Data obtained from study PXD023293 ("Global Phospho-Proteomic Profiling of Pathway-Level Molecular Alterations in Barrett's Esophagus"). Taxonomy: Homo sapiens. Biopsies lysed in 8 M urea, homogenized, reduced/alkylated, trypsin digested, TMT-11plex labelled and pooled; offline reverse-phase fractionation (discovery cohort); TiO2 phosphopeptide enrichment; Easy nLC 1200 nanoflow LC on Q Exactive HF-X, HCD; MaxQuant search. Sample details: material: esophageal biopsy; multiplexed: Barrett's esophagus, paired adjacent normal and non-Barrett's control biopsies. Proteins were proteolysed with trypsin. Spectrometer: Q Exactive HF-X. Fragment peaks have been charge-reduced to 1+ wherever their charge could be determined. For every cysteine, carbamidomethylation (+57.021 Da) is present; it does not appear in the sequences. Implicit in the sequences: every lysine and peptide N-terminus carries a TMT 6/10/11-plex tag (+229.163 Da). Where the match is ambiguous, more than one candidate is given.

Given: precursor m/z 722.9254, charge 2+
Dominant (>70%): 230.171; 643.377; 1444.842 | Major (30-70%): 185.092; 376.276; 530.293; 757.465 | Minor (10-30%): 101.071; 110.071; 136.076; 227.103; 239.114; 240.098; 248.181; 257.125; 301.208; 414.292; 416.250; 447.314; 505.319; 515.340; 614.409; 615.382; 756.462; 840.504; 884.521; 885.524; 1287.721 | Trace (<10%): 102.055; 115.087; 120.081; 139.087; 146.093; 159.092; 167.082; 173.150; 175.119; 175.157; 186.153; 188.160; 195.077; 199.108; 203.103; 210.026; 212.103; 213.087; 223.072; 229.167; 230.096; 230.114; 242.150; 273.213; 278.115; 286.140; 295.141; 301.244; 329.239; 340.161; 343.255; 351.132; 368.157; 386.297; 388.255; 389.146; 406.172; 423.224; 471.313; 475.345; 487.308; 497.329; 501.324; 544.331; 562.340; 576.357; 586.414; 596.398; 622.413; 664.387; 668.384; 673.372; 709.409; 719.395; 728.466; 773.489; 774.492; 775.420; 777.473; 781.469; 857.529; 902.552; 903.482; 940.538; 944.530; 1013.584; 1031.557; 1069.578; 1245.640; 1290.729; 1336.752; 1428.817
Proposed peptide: ALSYLYEK
Confidence: highly likely
Matched intensity: 32%; Bond coverage: 7 of 7; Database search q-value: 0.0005; Protein: Kynurenine--oxoglutarate transaminase 3 (KYAT3, Q6YP21); Residues: 109-116; Species: Homo sapiens; Measured neutral mass: 1443.836 Da
Peak annotations: immonium E 102.06, immonium Y 136.08, whole tag 230.17, a_1 273.21, b_1 301.21, y_1 376.28, a_2 386.30, b_2 414.29, y_2-H2O 487.31, b_3 501.32, y_2 505.32, b_4 664.39, y_3 668.38, b_5 777.47, y_4 781.47, b_6 940.54, y_5 944.53, y_6 1031.56, b_7 1069.58, precursor 1444.84